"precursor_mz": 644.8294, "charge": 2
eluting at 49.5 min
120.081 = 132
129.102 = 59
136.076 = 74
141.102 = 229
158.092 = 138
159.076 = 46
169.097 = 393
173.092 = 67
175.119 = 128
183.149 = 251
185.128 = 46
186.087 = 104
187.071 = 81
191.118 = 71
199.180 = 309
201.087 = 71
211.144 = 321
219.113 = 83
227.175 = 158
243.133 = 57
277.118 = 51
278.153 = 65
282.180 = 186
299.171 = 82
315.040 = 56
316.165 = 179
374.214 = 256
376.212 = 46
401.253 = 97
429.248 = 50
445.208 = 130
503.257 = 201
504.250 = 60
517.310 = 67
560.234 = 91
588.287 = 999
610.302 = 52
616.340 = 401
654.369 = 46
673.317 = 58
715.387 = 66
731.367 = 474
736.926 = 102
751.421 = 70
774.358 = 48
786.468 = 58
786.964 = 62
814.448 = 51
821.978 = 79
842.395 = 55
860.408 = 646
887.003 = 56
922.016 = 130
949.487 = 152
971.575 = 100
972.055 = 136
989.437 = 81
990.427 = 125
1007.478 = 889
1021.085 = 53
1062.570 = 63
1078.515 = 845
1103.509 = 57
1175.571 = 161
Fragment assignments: y1 = 175.119 | y4 = 374.214 | y5 = 503.257 | y6 = 616.340 | y7 = 731.367 | y8 = 860.408 | y9 = 1007.478 | y10 = 1078.515 | y11 = 1175.571 | y11++ = 588.287 | b2 = 211.144 | b3 = 282.180 | b4 = 429.248 | b6 = 673.317 | y1-NH3 = 158.092 | y8-H2O = 842.395 | a2 = 183.149 | a4 = 401.253 | internal PA-CO = 141.102 | internal EG-CO = 159.076 | internal PA = 169.097 | internal EG = 187.071 | internal AF-CO = 191.118 | internal AF = 219.113 | internal LE = 243.133 | internal FE = 277.118 | internal PAF = 316.165 | internal PAFE = 445.208 | internal PAFED = 560.234 | Imm-F = 120.081
Peptide call: LPAFEDLEGAAR, very high
Modified residues: none
Formula: C57H89N15O19
Monoisotopic mass: 1287.6459 Da
Bond coverage: 9 of 11
Protein: Prolyl 4-hydroxylase subunit alpha-3 (P4HA3, Q7Z4N8)
Order not fixed by the main ion series: G9-A11

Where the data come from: Organism(s): Homo sapiens. The spectra were recorded with HCD fragmentation.